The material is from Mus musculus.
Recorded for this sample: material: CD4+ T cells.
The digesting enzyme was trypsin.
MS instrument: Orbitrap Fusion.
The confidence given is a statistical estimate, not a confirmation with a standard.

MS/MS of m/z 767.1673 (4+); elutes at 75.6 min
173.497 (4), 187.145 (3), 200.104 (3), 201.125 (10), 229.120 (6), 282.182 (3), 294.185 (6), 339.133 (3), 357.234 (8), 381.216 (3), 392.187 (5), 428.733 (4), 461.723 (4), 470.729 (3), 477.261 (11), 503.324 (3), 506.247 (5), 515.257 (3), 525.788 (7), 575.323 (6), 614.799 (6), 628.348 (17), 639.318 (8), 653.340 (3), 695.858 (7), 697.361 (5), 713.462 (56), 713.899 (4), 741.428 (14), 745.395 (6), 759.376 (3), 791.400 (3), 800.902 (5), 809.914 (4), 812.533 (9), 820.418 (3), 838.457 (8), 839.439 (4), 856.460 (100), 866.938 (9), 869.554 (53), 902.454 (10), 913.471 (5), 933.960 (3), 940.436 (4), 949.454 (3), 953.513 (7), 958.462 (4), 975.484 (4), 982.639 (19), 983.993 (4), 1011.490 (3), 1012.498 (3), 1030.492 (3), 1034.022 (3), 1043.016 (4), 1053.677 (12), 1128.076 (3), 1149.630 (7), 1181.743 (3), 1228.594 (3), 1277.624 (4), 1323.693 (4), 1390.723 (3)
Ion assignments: 200.104 [internal AQ] | 201.125 [y2-NH3] | 229.120 [internal LD] | 282.182 [internal PLA] | 294.185 [internal PPV] | 357.234 [y7²⁺] | 381.216 [internal PPVS] | 428.733 [b8²⁺] | 477.261 [b9²⁺] | 503.324 [y5] | 515.257 [b5] | 525.788 [b10²⁺] | 575.323 [b11²⁺] | 628.348 [b6] | 713.462 [y7] | 741.428 [b7] | 812.533 [y8] | 820.418 [b17²⁺] | 838.457 [b8-H2O] | 839.439 [b8-NH3] | 856.460 [b8] | 869.554 [y9] | 953.513 [b9] | 982.639 [y10] | 1034.022 [b22-NH3²⁺] | 1053.677 [y11] | 1149.630 [b11] | 1181.743 [y12] | 1323.693 [b13]
Best match: RPSSSILDPPVSSGTASSSAQALGVPLATIAK
Confidence in the match: 0.99
Alternative assignments: -
Modified residues: none
Formula: C132H225N37O46
Bond coverage: 16 of 31
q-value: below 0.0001
Measured neutral mass: 3064.640 Da